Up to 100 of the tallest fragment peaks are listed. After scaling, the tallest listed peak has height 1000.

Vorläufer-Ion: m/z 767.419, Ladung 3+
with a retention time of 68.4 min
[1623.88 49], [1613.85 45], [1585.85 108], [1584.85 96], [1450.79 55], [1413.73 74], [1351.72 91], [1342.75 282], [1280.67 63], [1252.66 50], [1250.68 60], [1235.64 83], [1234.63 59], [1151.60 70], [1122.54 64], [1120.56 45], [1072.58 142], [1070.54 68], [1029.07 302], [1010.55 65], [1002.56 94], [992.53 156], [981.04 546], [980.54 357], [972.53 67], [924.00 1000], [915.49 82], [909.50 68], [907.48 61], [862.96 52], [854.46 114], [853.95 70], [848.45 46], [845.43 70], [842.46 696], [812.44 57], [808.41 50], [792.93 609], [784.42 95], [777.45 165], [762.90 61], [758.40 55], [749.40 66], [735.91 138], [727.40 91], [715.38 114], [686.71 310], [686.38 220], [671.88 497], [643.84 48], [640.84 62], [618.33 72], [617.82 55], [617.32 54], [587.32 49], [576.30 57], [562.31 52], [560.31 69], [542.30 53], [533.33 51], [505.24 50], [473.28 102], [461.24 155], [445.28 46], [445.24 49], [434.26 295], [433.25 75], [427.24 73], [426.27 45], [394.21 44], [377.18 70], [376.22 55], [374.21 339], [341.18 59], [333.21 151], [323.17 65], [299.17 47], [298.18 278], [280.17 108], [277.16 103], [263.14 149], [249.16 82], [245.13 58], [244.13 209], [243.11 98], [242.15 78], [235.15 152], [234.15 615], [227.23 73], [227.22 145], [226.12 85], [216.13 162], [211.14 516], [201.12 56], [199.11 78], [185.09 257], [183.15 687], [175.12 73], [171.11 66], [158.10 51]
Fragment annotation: 234.15 [y2 +SK] | 333.21 [y3 +V] | 434.26 [y4 +T] | 533.33 [y5 +V] | 777.45 [y7 +PF] | 1002.56 [y9 +PQ] | 1342.75 [y12 +PSR] | 671.88 [y12²⁺] | 735.91 [y13²⁺ +Q] | 1584.85 [y14 +N] | 792.93 [y14²⁺] | 842.46 [y15²⁺ +V] | 924.00 [y16²⁺ +Y] | 980.54 [y17²⁺ +L] | 1029.07 [y18²⁺ +P] | 686.38 [y18³⁺] | 1072.58 [y19²⁺ +S] | 244.13 [b3 +GVS] | 341.18 [b4 +P] | 727.40 [y13-NH3²⁺] | 784.42 [y14-NH3²⁺] | 226.12 [b3-H2O] | 323.17 [b4-H2O] | 812.44 [b8-H2O] | 1280.67 [b12-H2O] | 640.84 [b12-H2O²⁺] | 216.13 [a3] | 183.15 [int. PL-CO] | 185.09 [int. SP] | 201.12 [int. VT] | 211.14 [int. PL] | 235.15 [int. YV-CO] | 243.11 [int. NQ] | 245.13 [int. PF] | 249.16 [int. LY-CO] | 263.14 [int. YV] | 277.16 [int. LY] | 280.17 [int. SPL-H2O] | 298.18 [int. SPL] | 374.21 [int. PLY] | 376.22 [int. LYV] | 377.18 [int. YVN] | 445.24 [int. PFVT] | 461.24 [int. SPLY] | 473.28 [int. PLYV] | 505.24 [int. YVNQ] | 587.32 [int. PLYVN] | 715.38 [int. PLYVNQ] | 686.71 [y18³⁺ iso1] | 981.04 [y17²⁺ iso1] | 1585.85 [y14 iso1]
First choice: GVSPLYVNQPSRPQPFVTVSK
How sure: firm, 99%
PTMs: none
Cleavages seen: 14 of 20
Stretches of unproven order: G1-V2, P10-R12, P13-Q14, P15-F16, S20-K21

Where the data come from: The sample was obtained from Danio rerio. Anti-GFP agarose immunoprecipitation from oocyte or embryo lysates, on-bead tryptic digestion; nanoLC (PepMap C18, 120 min gradient) on Orbitrap Exploris 480 or Orbitrap Eclipse with FAIMS, data-dependent acquisition. Proteolysis was carried out with trypsin. For these spectra the fragmentation method was HCD.